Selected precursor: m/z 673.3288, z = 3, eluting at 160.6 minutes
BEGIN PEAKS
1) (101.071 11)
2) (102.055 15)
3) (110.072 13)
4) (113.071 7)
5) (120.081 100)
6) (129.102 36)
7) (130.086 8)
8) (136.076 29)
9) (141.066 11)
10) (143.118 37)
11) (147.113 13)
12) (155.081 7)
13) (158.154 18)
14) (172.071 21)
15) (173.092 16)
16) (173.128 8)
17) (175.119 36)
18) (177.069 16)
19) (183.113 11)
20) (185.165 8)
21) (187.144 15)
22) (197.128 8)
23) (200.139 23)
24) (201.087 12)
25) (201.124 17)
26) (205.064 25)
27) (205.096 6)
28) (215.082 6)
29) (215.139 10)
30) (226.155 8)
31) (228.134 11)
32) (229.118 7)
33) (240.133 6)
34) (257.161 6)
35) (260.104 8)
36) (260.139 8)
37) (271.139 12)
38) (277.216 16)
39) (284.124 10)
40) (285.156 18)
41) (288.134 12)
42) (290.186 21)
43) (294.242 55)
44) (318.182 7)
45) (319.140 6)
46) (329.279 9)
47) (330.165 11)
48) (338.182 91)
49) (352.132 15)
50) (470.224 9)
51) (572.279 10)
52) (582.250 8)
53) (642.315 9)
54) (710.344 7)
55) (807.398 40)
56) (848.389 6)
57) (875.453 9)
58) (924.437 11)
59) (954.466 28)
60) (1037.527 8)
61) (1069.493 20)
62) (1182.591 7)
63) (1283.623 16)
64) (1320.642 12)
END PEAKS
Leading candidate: M[Oxidation]GFGNLVTLDFPKEDYR (prob. 99%)
Modified residues: oxidation on M1; Calculated monoisotopic mass: 2016.9615 Da; Intensity explained: 62%; Bonds covered: 10 of 16; Observed mass: 2016.965 Da; Stretches of unproven order: M1-G2, G4-V7, T8-L9, E14-D15
Peak annotations: immonium F = 120.081, y2 = 338.182, y6 = 807.398, y1 = 175.119, immonium Y = 136.076, y7 = 954.466, b2 = 205.064, int(NL-28) = 200.139, int(GN) = 172.071, y8 = 1069.493, int(GNL) = 285.156, int(VT) = 201.124, y10 = 1283.623, a2 = 177.069, immonium E = 102.055, int(TL-28) = 187.144, b3 = 352.132, b3-64 = 288.134, int(TLD) = 330.165, b2-64 = 141.066, int(NL) = 228.134, int(VT-18) = 183.113, b6-64 = 572.279, int(TL) = 215.139, int(PKED) = 470.224, y10^2+ = 642.315, int(TL-18) = 197.128, y4 = 582.250, int(PK) = 226.155, int(VT-28) = 173.128, y5 = 710.344, int(LD) = 229.118, int(GF) = 205.096, int(FGN) = 319.140

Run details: The biological source of the sample is Homo sapiens. Conditions of this sample: material: peripheral blood mononuclear cells; treatment: inflammatory stimulation plus dexamethasone; extract: nuclear proteins; method: Q Exactive LC-MS/MS. Protease: trypsin. Peptides were fragmented with HCD.